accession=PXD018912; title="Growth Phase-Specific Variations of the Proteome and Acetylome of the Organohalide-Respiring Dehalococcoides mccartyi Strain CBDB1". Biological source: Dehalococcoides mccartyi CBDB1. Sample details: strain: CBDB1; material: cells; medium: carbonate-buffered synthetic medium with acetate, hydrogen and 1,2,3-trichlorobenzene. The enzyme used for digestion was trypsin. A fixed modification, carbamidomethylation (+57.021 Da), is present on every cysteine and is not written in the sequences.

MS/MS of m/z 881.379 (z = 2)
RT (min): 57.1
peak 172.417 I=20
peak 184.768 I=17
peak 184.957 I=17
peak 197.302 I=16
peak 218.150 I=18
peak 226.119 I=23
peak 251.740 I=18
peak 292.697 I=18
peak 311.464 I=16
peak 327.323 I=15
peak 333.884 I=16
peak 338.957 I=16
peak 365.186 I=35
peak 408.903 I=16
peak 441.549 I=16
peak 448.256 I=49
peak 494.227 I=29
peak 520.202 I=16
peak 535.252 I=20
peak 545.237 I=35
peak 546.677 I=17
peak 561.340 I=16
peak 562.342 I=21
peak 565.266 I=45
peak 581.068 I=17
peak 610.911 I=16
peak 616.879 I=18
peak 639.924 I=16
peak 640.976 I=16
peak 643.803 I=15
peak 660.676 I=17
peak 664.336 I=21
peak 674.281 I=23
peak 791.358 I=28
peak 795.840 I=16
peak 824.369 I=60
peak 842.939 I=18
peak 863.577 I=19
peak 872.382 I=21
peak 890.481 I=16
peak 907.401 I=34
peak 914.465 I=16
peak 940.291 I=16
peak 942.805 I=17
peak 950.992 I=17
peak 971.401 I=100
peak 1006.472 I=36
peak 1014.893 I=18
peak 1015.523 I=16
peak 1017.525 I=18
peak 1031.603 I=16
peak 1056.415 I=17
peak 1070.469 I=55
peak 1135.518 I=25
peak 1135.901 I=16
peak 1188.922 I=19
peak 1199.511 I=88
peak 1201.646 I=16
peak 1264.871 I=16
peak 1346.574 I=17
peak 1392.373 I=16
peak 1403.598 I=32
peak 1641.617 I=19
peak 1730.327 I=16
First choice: ATADGFEVM(ox)CVAEM(ox)AK (prob. 99%)
Modified residues: oxidation on M9 and oxidation on M14 | Elemental formula: C72H116N18O27S3 | Theoretical neutral mass: 1760.7419 Da | Intensity explained: 48% | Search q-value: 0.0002 | Taxon: Dehalococcoides mccartyi
Explained peaks: 218.150 [y2], 365.186 [y3], 494.227 [y4], 565.266 [y5], 664.336 [y6], 824.369 [y7], 971.401 [y8], 1070.469 [y9], 1199.511 [y10], 1346.574 [y11], 1403.598 [y12], 791.358 [b8], 907.401 [y8-CH4SO], 1006.472 [y9-CH4SO], 1135.518 [y10-CH4SO], 226.119 [b3-H2O], 545.237 [b6-H2O], 674.281 [b7-H2O], 872.382 [precursor-H2O++]